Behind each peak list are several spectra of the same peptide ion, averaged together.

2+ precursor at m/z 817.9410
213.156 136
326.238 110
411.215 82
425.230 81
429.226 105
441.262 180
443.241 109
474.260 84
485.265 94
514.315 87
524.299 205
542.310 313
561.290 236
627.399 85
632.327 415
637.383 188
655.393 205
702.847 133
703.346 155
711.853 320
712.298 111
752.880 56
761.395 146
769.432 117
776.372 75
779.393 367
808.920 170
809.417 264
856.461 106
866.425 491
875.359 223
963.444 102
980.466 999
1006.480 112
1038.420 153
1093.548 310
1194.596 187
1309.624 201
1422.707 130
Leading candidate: IVLDTINSFASDALR (99%)
Monoisotopic mass: 1633.8675 Da; Bonds covered: 11 of 14; Order not fixed by the main ion series: D12-R15
Fragment assignments: b2 213.156 | b3 326.238 | int(VLDT) 429.226 | b4 441.262 | int(LDTI) 443.241 | y4 474.260 | a5 514.315 | b5-H2O 524.299 | b5 542.310 | y5 561.290 | a6 627.399 | y6 632.327 | b6-H2O 637.383 | b6 655.393 | y13-H2O++ 702.847 | y13-NH3++ 703.346 | y13++ 711.853 | y14-NH3++ 752.880 | y14++ 761.395 | b7 769.432 | y7 779.393 | p-H2O++ 808.920 | p-NH3++ 809.417 | b8 856.461 | y8 866.425 | y9-NH3 963.444 | y9 980.466 | y10 1093.548 | y11 1194.596 | y12 1309.624 | y13 1422.707

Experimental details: Sample source (organism): Zea mays. Fragmentation was done with CID.